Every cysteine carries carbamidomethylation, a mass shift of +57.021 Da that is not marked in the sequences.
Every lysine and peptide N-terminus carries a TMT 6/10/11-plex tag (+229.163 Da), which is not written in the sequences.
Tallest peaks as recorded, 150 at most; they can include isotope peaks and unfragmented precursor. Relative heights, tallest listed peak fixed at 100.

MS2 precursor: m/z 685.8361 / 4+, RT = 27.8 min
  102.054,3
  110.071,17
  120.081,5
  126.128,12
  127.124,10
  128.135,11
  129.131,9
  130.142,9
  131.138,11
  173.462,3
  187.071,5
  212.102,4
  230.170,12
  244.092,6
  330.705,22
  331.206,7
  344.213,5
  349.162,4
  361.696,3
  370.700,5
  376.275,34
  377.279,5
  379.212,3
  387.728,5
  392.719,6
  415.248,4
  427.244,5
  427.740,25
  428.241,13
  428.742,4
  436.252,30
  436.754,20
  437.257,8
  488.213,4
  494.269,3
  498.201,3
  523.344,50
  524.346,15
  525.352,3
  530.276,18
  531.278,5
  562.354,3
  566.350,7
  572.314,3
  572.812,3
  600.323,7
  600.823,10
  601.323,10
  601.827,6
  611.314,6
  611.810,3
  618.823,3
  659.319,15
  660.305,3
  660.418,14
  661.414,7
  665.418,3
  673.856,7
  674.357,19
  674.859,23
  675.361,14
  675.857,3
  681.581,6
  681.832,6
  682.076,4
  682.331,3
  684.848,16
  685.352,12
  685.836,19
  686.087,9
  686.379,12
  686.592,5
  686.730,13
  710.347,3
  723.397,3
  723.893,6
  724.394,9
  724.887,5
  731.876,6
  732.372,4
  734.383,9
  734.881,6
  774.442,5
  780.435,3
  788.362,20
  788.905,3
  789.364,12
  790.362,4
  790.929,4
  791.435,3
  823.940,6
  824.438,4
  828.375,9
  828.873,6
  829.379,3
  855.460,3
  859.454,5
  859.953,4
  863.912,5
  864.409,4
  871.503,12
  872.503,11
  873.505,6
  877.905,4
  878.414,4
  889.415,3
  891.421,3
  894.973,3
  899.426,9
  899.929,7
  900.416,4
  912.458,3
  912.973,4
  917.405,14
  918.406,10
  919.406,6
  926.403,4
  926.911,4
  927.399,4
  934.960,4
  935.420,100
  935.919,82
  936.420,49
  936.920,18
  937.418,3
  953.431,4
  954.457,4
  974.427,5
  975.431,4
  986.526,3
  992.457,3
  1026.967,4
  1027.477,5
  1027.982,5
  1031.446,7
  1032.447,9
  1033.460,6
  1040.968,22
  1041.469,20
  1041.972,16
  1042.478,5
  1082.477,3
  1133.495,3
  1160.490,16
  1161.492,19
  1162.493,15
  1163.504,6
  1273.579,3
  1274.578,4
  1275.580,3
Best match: no confident match

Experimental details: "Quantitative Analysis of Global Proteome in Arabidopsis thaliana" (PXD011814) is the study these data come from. The sample material stems from Arabidopsis thaliana. Experimental condition: material: seedling. Digestion was done with trypsin. Setup: Q Exactive, HCD.